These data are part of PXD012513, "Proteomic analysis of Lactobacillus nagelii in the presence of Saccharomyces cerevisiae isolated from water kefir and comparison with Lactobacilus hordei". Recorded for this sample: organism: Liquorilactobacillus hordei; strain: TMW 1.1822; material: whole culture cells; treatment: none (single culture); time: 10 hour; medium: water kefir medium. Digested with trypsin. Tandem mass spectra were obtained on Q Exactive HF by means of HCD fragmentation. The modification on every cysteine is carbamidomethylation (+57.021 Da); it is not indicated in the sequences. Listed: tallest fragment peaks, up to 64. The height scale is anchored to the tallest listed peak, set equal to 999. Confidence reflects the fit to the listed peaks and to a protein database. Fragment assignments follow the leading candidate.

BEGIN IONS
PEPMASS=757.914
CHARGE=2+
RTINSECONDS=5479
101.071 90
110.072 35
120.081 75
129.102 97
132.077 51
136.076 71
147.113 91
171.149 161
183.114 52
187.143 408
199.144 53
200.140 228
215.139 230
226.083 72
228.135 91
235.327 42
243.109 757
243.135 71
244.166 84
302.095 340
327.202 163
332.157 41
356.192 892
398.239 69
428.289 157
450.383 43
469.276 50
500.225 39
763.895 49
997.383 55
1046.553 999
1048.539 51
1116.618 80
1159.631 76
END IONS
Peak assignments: 147.11 = y1 +K | 1046.55 = y10 | 1159.63 = y11 +I | 243.11 = b2 +NQ | 356.19 = b3 +L | 469.28 = b4 +I | 129.10 = y1-H2O | 226.08 = b2-NH3 | 101.07 = imm. Q | 120.08 = imm. F
Proposed peptide: NQLIPPTFVSVDGK [fairly high, 90%]
Modified residues: none
Chemical formula: C69H111N17O21
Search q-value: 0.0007
Protein match: Peptide-binding protein (BSQ49_05390, A0A3S6QP48)
Position in protein: 368-381
Organism: Liquorilactobacillus hordei
Precursor neutral mass: 1513.813 Da